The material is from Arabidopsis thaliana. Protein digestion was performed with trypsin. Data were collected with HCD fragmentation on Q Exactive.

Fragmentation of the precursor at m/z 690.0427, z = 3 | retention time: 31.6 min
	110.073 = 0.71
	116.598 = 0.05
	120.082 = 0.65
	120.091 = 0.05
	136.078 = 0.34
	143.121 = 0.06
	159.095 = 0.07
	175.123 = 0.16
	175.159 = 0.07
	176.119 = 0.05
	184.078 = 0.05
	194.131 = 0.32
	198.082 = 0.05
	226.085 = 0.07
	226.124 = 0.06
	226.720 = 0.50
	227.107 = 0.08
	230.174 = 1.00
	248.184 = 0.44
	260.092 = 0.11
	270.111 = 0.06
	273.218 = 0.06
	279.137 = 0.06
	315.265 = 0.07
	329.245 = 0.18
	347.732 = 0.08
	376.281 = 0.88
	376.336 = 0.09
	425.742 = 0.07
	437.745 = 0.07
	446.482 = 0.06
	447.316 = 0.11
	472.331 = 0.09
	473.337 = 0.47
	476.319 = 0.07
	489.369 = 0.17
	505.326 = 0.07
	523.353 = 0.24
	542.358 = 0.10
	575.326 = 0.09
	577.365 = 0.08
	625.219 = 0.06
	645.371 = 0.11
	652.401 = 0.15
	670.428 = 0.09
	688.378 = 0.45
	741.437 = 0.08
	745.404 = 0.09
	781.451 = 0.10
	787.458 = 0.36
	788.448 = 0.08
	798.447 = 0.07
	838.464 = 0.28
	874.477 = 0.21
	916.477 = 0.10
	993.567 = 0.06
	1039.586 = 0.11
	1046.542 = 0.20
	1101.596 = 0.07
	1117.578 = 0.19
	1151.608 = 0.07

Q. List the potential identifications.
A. (tmt)-ISQ(deam)EVSGDALGEEFK(tmt) (90%)

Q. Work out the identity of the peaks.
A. 230.174 is cleaved tag | 376.281 is y1 | 120.082 is imm(F) | 688.378 is b4 | 787.458 is b5 | 838.464 is y5 | 523.353 is y2 | 874.477 is b6 | 1046.542 is b8 | 1117.578 is b9 | 652.401 is y3 | 260.092 is internal SGD | 781.451 is y4 | 788.448 is b5+i | 315.265 is a1

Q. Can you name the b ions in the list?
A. b4, b5, b6, b8 and b9.

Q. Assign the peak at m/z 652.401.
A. Assignment for m/z 652.401: y3, i.e. the last 3 residues (EFK), charge 1+.

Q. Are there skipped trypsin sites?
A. There are none.